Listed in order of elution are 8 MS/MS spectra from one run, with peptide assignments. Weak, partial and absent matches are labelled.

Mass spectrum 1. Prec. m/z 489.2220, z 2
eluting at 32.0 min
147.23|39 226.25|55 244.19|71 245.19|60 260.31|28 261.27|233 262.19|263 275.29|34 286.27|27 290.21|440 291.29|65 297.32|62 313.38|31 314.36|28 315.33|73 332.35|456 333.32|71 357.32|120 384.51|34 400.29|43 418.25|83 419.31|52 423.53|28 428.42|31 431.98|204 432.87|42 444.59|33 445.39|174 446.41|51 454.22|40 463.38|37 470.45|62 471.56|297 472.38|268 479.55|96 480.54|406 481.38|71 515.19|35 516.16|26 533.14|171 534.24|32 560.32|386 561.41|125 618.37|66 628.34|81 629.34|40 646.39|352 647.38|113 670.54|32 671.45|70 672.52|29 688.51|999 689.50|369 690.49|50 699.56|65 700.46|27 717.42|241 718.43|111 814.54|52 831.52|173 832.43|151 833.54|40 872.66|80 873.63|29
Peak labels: no assignments
Putative IDs: not identified
Precursor neutral mass: 976.429 Da

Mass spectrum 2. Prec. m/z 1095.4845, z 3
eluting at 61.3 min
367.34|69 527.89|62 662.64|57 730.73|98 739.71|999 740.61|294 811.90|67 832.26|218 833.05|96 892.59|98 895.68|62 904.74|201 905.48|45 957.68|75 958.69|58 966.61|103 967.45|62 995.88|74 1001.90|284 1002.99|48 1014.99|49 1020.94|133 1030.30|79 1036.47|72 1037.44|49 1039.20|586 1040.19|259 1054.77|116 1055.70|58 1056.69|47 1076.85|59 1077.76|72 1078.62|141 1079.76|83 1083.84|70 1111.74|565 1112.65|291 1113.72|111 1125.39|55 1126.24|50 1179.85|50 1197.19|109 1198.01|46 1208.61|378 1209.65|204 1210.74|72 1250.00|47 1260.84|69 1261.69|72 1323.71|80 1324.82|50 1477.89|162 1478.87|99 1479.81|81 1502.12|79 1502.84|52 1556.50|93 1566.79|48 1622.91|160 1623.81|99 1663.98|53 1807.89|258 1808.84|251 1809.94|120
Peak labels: 957.68 is y10 | 1054.77 is y11 +P | 527.89 is y11++ | 1111.74 is y12 +G | 1323.71 is y14 +PD | 662.64 is y14++ | 1477.89 is y16 +PG | 739.71 is y16++ | 832.26 is y18++ +GQ | 1039.20 is y22++ | 1125.39 is y24++ +GD | 1001.90 is y32+++ | 1208.61 is b14 | 1622.91 is b18 | 811.90 is b18++ | 1807.89 is b20 +GQ | 904.74 is b20++ | 895.68 is b20-H2O++ | 1078.62 is b24-H2O++ | 1020.94 is y33+++ or b23-H2O++ | 958.69 is y10 iso1 | 1055.70 is y11 iso1 | 1112.65 is y12 iso1 | 1209.65 is b14 iso1 | 1478.87 is y16 iso1 | 1623.81 is b18 iso1 | 1808.84 is b20 iso1
Putative IDs:
#1 GPAGP(+15.99)P(+15.99)GGP(+15.99)GDKGDP(+15.99)GEDGQPGPDGPP(+15.99)GPAGTTGQR	very weak
#2 GP(+15.99)AGPP(+15.99)GGP(+15.99)GDKGDP(+15.99)GEDGQPGPDGPP(+15.99)GPAGTTGQR	very weak
Same sequence; the site is what is uncertain.
Precursor neutral mass: 3283.432 Da

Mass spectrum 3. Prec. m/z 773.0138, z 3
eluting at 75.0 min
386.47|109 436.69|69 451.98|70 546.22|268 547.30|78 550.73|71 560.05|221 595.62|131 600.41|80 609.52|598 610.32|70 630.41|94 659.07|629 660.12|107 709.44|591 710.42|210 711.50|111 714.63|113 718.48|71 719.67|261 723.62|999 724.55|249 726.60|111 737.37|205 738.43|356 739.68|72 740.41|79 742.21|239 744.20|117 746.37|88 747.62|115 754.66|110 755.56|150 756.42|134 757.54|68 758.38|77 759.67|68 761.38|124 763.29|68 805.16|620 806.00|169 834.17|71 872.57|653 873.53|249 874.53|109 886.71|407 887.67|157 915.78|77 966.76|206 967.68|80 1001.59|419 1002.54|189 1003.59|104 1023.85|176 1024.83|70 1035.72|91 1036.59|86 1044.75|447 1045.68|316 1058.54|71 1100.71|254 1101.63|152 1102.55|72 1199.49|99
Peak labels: 386.47 is y3 +NPR | 546.22 is y4 +C(+57.02) | 709.44 is y5 +Y | 872.57 is y6 +Y | 1001.59 is y7 +E | 1100.71 is y8 +V | 1044.75 is y16++ | 739.68 is y17+++ +K | 451.98 is b7++ | 560.05 is b9++ +SE | 609.52 is b10++ +V | 659.07 is b11++ +V | 723.62 is b12++ +E | 805.16 is b13++ +Y | 886.71 is b14++ +Y | 966.76 is b15++ +C(+57.02) | 1023.85 is b16++ +N | 1035.72 is y16-H2O++ | 714.63 is b12-H2O++ | 547.30 is y4 iso1 | 710.42 is y5 iso1 | 873.53 is y6 iso1 | 1002.54 is y7 iso1 | 1101.63 is y8 iso1
Putative IDs:
#1 TKEE(+57.02)YGHSEVVEYYC(+57.02)NPR	very weak
#2 TKE(+57.02)EYGHSEVVEYYC(+57.02)NPR	very weak
#3 TKEEYGH(+57.02)SEVVEYYC(+57.02)NPR	very weak
#4 TKEEYGHSE(+57.02)VVEYYC(+57.02)NPR	very weak
Same sequence; the site is what is uncertain.
Precursor neutral mass: 2316.020 Da

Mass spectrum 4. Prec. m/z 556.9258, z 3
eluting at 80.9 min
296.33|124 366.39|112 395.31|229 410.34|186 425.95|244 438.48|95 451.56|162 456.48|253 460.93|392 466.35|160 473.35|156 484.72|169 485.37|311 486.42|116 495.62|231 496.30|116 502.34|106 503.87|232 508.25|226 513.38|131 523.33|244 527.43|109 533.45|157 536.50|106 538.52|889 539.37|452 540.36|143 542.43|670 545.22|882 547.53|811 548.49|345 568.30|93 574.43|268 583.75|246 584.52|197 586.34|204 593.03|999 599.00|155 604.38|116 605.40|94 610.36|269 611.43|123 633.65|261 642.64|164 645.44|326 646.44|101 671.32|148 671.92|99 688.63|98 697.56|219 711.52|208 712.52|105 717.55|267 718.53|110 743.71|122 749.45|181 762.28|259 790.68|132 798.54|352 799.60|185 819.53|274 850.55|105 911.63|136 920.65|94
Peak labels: 473.35 is y3 +YYK | 574.43 is y4 +T | 645.44 is y5 +A | 819.53 is y6 +C(+71.04) | 920.65 is y7 +T | 460.93 is y7++ | 542.43 is y8++ +Y | 593.03 is y9++ +T | 642.64 is y10++ +V | 485.37 is b5 | 586.34 is b6 +T | 749.45 is b7 +Y | 850.55 is b8 +T | 425.95 is b8++ | 599.00 is b11++ +C(+71.04)AT | 486.42 is b5 iso1 | 646.44 is y5 iso1
Putative IDs:
#1 AGEQVTYTC(+71.04)ATYYK	strong
Precursor error: +3.3 ppm | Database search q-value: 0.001 | Precursor neutral mass: 1667.756 Da

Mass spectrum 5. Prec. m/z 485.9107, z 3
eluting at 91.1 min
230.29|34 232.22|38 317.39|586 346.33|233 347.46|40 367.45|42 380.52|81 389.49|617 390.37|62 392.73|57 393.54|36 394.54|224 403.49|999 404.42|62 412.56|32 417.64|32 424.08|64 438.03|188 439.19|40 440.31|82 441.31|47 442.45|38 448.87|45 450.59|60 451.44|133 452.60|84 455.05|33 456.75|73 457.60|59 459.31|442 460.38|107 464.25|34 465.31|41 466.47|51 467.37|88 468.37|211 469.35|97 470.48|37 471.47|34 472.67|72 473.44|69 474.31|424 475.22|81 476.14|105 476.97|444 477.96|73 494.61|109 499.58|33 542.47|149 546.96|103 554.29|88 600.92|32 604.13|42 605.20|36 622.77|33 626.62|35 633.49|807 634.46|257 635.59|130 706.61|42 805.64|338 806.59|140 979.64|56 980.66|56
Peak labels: 232.22 is y2 +GR | 346.33 is y3 +N | 459.31 is y4 +I | 633.49 is y5 +C(+71.04) | 317.39 is y5++ | 542.47 is y9++ | 412.56 is b7++ | 499.58 is b8++ +C(+71.04) | 476.97 is y8-H2O++ | 468.37 is b4-H2O | 403.49 is b7-H2O++ | 546.96 is b9-H2O++ | 460.38 is y4 iso1 | 634.46 is y5 iso1
Putative IDs:
#1 EGWIHTVC(+71.04)INGR	strong
Precursor error: +1.0 ppm | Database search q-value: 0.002 | Precursor neutral mass: 1454.710 Da

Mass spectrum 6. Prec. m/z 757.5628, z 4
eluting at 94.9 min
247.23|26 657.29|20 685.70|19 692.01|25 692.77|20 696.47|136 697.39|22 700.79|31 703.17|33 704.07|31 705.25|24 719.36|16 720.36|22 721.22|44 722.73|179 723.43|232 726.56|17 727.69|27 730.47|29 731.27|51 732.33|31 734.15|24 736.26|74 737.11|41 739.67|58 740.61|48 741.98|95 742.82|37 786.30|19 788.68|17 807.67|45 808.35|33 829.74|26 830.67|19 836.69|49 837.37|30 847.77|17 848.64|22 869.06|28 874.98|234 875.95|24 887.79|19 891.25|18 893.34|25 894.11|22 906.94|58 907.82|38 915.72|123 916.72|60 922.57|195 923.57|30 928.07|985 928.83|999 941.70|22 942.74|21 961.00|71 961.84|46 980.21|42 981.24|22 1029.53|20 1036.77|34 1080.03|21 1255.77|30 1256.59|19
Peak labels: no assignments
Putative IDs: no confident match
Precursor neutral mass: 3026.222 Da

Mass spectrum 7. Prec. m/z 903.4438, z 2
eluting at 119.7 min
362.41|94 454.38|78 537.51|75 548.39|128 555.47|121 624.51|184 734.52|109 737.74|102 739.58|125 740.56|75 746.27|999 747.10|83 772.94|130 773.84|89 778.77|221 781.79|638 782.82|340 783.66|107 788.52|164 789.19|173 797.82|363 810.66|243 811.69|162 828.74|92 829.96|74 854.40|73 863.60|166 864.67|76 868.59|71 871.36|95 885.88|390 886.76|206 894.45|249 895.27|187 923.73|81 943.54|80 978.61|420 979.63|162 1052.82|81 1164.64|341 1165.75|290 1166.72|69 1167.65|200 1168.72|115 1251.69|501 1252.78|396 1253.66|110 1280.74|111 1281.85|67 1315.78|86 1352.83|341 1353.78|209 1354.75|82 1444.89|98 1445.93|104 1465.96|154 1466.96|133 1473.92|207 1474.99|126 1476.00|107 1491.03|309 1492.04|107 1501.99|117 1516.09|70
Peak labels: no assignments
Putative IDs: no peptide assigned
Precursor neutral mass: 1804.873 Da

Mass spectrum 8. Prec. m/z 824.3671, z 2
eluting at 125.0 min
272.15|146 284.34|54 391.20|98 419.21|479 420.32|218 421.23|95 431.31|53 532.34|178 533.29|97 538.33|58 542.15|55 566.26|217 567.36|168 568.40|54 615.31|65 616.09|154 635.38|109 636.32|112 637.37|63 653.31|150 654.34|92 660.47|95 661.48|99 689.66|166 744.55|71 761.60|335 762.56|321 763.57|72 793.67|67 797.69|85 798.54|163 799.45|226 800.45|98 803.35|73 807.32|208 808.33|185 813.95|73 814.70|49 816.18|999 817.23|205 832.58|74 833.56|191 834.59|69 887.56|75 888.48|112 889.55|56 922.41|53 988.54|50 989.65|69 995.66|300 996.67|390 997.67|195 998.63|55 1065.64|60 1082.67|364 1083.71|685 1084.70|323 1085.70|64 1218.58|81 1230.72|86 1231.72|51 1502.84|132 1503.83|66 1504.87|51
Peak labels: 284.34 is y2 +HK | 431.31 is y3 +F | 532.34 is y4 +T | 660.47 is y5 +Q | 761.60 is y6 +T | 832.58 is y7 +A | 995.66 is y8 +Y | 1082.67 is y9 +S | 615.31 is y10++ +F | 272.15 is b2 +C(+39.99)Q | 419.21 is b3 +F | 566.26 is b4 +F | 653.31 is b5 +S | 887.56 is b7 +YA | 988.54 is b8 +T | 1065.64 is y9-NH3 | 635.38 is b5-H2O | 636.32 is b5-NH3 | 391.20 is a3 | 538.33 is a4
Putative IDs:
#1 C(+39.99)QFFSYATQTFHK	strong
Precursor error: +0.5 ppm | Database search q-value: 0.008 | Precursor neutral mass: 1646.720 Da

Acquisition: The biological material was derived from Homo sapiens. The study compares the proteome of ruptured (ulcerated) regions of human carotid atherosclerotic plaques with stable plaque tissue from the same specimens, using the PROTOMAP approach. Sample details: material: carotid atherosclerotic plaque tissue; clinical group: carotid atherosclerosis; method: SDS-PAGE in-gel tryptic digest, label-free LC-MS/MS; fraction: gel band 3. Digest: trypsin. Fragmentation mode: CID. Fragment masses are of low resolution, good to about 0.5 m/z.